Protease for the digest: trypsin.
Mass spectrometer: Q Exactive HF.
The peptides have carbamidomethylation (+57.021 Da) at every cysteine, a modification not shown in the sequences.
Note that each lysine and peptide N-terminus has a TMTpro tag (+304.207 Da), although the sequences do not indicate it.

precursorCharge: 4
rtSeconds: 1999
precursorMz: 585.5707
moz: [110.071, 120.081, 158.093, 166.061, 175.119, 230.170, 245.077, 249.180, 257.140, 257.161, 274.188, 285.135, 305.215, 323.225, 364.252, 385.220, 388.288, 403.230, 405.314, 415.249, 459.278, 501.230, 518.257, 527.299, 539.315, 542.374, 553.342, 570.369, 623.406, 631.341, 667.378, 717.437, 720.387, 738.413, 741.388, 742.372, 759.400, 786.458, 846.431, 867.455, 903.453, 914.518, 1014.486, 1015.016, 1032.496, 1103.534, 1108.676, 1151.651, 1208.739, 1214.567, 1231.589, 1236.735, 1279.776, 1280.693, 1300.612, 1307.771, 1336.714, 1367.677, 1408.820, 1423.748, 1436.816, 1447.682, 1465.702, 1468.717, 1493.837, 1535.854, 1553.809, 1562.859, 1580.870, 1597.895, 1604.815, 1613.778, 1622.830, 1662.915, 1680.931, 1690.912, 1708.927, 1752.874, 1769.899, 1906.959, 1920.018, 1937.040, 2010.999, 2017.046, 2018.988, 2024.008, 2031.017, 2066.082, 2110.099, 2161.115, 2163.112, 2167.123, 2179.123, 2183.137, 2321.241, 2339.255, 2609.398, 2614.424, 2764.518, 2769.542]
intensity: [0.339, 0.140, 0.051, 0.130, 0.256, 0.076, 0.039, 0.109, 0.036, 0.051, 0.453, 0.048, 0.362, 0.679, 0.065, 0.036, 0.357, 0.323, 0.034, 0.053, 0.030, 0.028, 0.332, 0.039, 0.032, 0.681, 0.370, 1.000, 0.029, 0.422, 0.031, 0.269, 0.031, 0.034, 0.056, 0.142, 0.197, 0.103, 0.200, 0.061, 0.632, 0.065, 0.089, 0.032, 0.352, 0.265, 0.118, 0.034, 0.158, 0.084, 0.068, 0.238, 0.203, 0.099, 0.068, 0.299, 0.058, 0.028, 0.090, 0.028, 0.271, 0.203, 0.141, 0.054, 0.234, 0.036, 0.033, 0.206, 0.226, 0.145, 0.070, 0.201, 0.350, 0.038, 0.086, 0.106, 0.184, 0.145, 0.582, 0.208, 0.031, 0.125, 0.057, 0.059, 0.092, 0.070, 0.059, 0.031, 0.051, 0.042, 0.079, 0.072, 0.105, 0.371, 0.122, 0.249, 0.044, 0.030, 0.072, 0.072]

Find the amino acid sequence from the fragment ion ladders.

For precursor m/z 585.5707 and charge 4+: neutral mass 2338.254 Da.

For the y series, read from the C-terminus and start from water plus a proton (19.018):
y1 175.119: +156.101 = R
y2 274.188: +99.069 = V
y3 403.230: +129.042 = E
y4 518.257: +115.027 = D
y5 631.341: +113.084 = L/I
y6 759.400: +128.059 = Q
y7 846.431: +87.031 = S
y8 903.453: +57.022 = G
y9 1032.496: +129.043 = E
y10 1103.534: +71.038 = A
y11 1231.589: +128.055 = Q
y13 1465.702: +234.113 = a gap (could be A + Y, or F + S, or H + P, in either order)
The gap from the last y ion to the whole peptide (MH+) is 873.56, which corresponds to a gap (could be H + K(+304.21), after taking off the terminal +304.21, in either order)

Take a proton (1.007) as the start and read the b series from the N-terminus:
b? 1108.676: +1107.669 = a stretch that the mass alone does not identify
b? 1236.735: +128.059 = Q
b? 1307.771: +71.036 = A
b? 1436.816: +129.045 = E
b? 1493.837: +57.021 = G
b? 1580.870: +87.033 = S
b? 1708.927: +128.057 = Q
b? 1937.040: +228.113 = a gap (could be D + L/I, or E + V, or M + P, in either order)
b? 2066.082: +129.042 = E
From the last b ion to the whole peptide (MH+ - H2O): 255.17 = a gap (could be R + V, in either order)

Combined: <873.56><234.113>QAEGSQLDEVR. These steps give only the mass of each gap. Mass does not tell L from I, so L stands for either.

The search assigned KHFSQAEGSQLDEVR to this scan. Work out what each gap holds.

[TMTpro]-K[TMTpro]H accounts for the 873.56 gap (calc. 873.568).
FS accounts for the 234.113 gap (calc. 234.100).
Calculated mass 2338.253 Da; observed 2338.254 Da.

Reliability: near certain
What each peak is: y8 903.453 | y2 274.188 | y5 631.341 | cleaved tag 305.215 | y9 1032.496 | H immonium 110.071 | y4 518.257 | y3 403.230 | b6 1307.771 | b7 1436.816 | y10 1103.534 | y1 175.119 | parent 2339.255 | b5 1236.735 | b8 1493.837 | b9 1580.870 | b9-H2O 1562.859 | a6 1279.776 | y13-H2O 1447.682 | y7 846.431 | y6 759.400 | b10 1708.927 | a5 1208.739 | y6-NH3 742.372 | y13 1465.702 | F immonium 120.081 | b12 1937.040 | b4 1108.676 | b10-H2O 1690.912 | a7 1408.820 | y9-H2O 1014.486 | a10 1680.931 | y11-NH3 1214.567 | y11 1231.589 | y12-H2O 1300.612 | y6-H2O 741.388 | y1-NH3 158.093 | y2-NH3 257.161 | int(HF) 285.135 | int(DE) 245.077 | int(HF-CO) 257.140 | y3-H2O 385.220 | b8-H2O²⁺ 738.413 | b13 2066.082 | b12-NH3 1920.018 | y4-NH3 501.230